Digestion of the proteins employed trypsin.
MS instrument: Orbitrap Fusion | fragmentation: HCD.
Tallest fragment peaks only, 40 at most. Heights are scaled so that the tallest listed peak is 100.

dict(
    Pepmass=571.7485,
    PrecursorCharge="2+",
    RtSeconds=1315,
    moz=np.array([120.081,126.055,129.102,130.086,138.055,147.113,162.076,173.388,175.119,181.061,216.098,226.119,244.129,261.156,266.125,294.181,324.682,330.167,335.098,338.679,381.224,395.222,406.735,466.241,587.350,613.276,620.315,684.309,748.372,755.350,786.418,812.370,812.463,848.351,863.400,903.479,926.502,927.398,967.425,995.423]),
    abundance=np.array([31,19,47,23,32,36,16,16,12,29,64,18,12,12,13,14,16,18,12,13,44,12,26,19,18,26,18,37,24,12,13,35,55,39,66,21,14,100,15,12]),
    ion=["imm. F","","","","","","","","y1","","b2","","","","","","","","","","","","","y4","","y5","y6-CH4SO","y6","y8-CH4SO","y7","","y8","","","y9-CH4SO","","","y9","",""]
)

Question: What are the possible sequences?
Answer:
1. SQDGAAM[Oxidation]SFGR [confident]